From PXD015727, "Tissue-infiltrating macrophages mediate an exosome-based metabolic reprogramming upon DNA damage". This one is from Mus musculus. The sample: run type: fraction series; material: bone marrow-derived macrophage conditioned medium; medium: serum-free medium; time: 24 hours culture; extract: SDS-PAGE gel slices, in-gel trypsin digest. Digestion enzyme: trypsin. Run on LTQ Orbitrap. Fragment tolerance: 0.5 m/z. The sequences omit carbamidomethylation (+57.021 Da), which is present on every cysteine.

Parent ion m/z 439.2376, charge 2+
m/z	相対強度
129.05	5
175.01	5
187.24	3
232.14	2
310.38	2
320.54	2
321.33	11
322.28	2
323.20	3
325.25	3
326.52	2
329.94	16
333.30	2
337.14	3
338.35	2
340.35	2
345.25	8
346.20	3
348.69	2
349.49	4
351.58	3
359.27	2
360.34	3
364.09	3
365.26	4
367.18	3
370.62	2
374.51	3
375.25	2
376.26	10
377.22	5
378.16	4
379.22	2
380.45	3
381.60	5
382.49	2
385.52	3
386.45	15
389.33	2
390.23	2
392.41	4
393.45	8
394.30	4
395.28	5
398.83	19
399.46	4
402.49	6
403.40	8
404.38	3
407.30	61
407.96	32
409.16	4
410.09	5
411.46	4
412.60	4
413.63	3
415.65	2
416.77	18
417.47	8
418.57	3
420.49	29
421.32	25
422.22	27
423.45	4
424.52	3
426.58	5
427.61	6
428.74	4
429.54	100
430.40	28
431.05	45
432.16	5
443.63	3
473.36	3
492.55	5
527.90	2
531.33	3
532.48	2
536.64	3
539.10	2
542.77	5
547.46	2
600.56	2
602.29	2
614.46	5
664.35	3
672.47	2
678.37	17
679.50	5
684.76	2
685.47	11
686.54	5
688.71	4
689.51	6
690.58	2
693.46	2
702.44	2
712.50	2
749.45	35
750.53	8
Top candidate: KAGEM(ox)LGR
Confidence in the match: fairly confident, 90%
Not ruled out: none
Modified residues: oxidation on M5 | Monoisotopic mass: 876.4487 Da | Backbone bonds with an ion: 5 of 7 | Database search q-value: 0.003 | Neutral mass: 876.461 Da | Order not fixed by the main ion series: G3-E4, G7-R8
Matched peaks: 749.45: y7, 678.37: y6, 386.45: b4, 685.47: b7-H2O, 750.53: y7 M+1, 345.25: y3, 679.50: y6 M+1, 686.54: b7-H2O M+1, 232.14: y2